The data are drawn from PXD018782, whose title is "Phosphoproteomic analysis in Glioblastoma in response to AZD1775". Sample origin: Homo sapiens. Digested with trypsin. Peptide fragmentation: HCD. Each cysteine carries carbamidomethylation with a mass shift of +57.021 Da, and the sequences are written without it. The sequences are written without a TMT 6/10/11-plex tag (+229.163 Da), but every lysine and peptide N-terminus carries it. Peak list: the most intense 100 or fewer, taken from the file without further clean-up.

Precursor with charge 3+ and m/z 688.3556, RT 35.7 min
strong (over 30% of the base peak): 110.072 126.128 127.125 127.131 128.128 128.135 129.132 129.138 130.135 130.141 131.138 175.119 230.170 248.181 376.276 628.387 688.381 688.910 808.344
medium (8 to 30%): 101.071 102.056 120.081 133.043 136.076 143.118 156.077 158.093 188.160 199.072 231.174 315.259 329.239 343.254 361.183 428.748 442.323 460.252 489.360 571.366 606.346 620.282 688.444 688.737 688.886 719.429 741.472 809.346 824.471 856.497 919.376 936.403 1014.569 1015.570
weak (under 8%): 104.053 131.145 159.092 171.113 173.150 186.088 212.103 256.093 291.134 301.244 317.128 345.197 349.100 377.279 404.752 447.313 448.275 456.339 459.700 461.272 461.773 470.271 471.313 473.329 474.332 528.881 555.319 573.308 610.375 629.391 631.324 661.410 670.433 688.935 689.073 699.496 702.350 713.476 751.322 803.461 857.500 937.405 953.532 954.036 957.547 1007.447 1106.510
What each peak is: 230.170 [tag ion], 130.141 [reporter], 127.131 [reporter], 127.125 [reporter], 126.128 [reporter], 128.128 [reporter], 129.132 [reporter], 128.135 [reporter], 129.138 [reporter], 131.138 [reporter], 130.135 [reporter], 175.119 [y1+], 808.344 [y7+], 628.387 [b4+], 571.366 [b3+], 856.497 [b6+], 1014.569 [b8+], 101.071 [immonium Q], 741.472 [b5+], 329.239 [b1+], 936.403 [y8+], 809.346 [y7+ 13C], 442.323 [b2+], 919.376 [y8-NH3+], 620.282 [y5+], 361.183 [y3+], 1015.570 [b8+ 13C], 133.043 [immonium C(cam)], 102.056 [immonium E], 231.174 [tag ion 13C], 460.252 [y4+], 158.093 [y1-NH3+], 629.391 [b4+ 13C], 104.053 [immonium M], 957.547 [b7+], 301.244 [a1+], 937.405 [y8+ 13C], 857.500 [b6+ 13C], 349.100 [internal-GMC], 713.476 [a5+], 751.322 [y6+], 131.145 [reporter], 317.128 [internal-QGM], 1106.510 [y10+], 459.700 [y8-H2O++], 610.375 [b4-H2O+]
Match: VIEGLDTGLQGMCVGER
Reliability: 0.99
Formula: C83[13C]4H148N23[15N]O29S2
Precursor error: +2.9 ppm
Cleavages seen: 15 of 16
Protein match: Peptidyl-prolyl cis-trans isomerase FKBP10 (FKBP10, Q96AY3)
Protein positions: 435-451
Neutral mass: 2062.045 Da